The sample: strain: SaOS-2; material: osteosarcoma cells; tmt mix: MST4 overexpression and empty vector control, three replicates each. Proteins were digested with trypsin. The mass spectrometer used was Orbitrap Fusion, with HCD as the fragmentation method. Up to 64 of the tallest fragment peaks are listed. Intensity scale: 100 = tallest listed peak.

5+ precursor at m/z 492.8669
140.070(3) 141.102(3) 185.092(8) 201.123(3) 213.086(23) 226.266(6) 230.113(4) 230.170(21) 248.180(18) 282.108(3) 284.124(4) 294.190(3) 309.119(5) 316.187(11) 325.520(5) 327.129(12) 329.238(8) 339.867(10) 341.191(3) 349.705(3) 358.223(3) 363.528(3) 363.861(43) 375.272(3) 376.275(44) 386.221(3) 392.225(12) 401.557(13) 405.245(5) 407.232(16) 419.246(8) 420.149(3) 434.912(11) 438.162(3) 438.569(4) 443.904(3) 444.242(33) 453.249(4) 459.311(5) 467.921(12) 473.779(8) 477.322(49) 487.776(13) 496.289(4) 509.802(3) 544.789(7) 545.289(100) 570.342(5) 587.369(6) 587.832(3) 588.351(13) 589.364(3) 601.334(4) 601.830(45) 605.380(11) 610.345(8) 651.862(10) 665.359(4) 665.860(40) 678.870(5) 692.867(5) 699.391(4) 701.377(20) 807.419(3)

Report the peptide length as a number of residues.
Residues: 17.

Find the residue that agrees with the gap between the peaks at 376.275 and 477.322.
Between the peaks lies a gap of 101.047, matching threonine (T), for which the residue mass is 101.048.

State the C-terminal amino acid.
Lysine, symbol K.

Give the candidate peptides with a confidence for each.
TK(+229.16)SQYHDLQAPDNQQTK(+229.16) (prob. 90%)

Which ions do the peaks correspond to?
b7 2+	545.289
y2	477.322
b8 2+	601.830
y1	376.275
b7 3+	363.861
b9 2+	665.860
b9 3+	444.242
b10 2+	701.377
y3-NH3	588.351
b6 2+	487.776
b8 3+	401.557
b10 3+	467.921
y3	605.380
b5 2+	419.246
y3-H2O	587.369
b10-NH3 2+	692.867
b6 3+	325.520
b2	459.311
y4-H2O 2+	358.223
y3-H2O 2+	294.190
b12 2+	807.419

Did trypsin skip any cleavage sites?
1; cleavage was missed after K2.

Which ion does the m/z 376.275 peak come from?
At m/z 376.275 the ion is y1, which denotes the last residue (K), charge 1+.

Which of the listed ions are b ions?
b2, b5, b6, b7, b8, b9, b10 and b12.

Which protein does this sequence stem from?
SH2 domain-containing protein 4A (SH2D4A, Q9H788), residues 127 to 143.